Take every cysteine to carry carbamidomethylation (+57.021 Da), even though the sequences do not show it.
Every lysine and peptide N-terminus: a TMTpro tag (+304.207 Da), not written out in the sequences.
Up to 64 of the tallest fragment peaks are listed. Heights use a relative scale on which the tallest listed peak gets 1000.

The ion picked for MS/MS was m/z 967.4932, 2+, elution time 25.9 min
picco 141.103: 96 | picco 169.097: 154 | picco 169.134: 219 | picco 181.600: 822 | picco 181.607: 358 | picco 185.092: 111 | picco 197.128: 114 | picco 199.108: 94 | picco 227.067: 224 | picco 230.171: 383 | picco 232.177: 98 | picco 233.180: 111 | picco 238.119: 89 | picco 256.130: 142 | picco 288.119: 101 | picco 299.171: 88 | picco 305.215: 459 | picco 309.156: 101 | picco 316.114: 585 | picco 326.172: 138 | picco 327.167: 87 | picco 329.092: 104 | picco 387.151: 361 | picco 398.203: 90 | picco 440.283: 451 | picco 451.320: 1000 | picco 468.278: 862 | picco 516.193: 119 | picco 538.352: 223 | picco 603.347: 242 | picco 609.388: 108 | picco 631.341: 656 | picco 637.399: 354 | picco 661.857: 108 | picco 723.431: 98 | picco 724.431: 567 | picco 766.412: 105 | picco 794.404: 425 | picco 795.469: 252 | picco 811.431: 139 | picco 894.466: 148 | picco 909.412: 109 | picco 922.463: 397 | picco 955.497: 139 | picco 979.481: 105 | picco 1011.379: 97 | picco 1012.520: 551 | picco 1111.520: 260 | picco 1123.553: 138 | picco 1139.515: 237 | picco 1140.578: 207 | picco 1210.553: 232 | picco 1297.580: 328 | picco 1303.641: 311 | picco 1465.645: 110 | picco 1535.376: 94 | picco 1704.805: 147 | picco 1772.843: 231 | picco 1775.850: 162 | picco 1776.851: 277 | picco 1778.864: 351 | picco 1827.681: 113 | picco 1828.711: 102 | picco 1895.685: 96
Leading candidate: YYYQGCASWK
Probability: 99%
Mods: only the fixed ones
Elemental formula: C78[13C]14H130N16[15N]4O23S
Calculated monoisotopic mass: 1932.9690 Da
Precursor error: +1.5 ppm
Share of listed intensity explained: 54%
Bond coverage: 9 of 9
Protein match: 5'-3' exoribonuclease 2 (Xrn2, Q9DBR1)
Protein positions: 552-561
Organism: Mus musculus
Residues whose order the peaks leave open: none
Explained peaks:
picco 141.103: 96 ? | picco 169.097: 154 ? | picco 169.134: 219 ? | picco 181.600: 822 ? | picco 181.607: 358 ? | picco 185.092: 111 ? | picco 197.128: 114 ? | picco 199.108: 94 ? | picco 227.067: 224 ? | picco 230.171: 383 ? | picco 232.177: 98 ? | picco 233.180: 111 ? | picco 238.119: 89 ? | picco 256.130: 142 ? | picco 288.119: 101 ? | picco 299.171: 88 ? | picco 305.215: 459 intact tag | picco 309.156: 101 ? | picco 316.114: 585 ? | picco 326.172: 138 ? | picco 327.167: 87 ? | picco 329.092: 104 ? | picco 387.151: 361 ? | picco 398.203: 90 ? | picco 440.283: 451 a1 | picco 451.320: 1000 y1 | picco 468.278: 862 b1 | picco 516.193: 119 ? | picco 538.352: 223 ? | picco 603.347: 242 a2 | picco 609.388: 108 ? | picco 631.341: 656 b2 | picco 637.399: 354 y2 | picco 661.857: 108 ? | picco 723.431: 98 ? | picco 724.431: 567 y3 | picco 766.412: 105 a3 | picco 794.404: 425 b3 | picco 795.469: 252 y4 | picco 811.431: 139 ? | picco 894.466: 148 a4 | picco 909.412: 109 ? | picco 922.463: 397 b4 | picco 955.497: 139 y5 | picco 979.481: 105 b5 | picco 1011.379: 97 ? | picco 1012.520: 551 y6 | picco 1111.520: 260 a6 | picco 1123.553: 138 y7-NH3 | picco 1139.515: 237 b6 | picco 1140.578: 207 y7 | picco 1210.553: 232 b7 | picco 1297.580: 328 b8 | picco 1303.641: 311 y8 | picco 1465.645: 110 b9-H2O | picco 1535.376: 94 ? | picco 1704.805: 147 ? | picco 1772.843: 231 ? | picco 1775.850: 162 ? | picco 1776.851: 277 ? | picco 1778.864: 351 ? | picco 1827.681: 113 ? | picco 1828.711: 102 ? | picco 1895.685: 96 ?

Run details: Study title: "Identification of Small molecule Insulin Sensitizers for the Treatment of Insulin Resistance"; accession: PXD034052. Sample: Mus musculus. Sample conditions: multiplex: pooled TMTpro-16plex channels of mixed experimental conditions. Proteins were digested with trypsin. Fragmentation was carried out by HCD, with Orbitrap Eclipse as the instrument.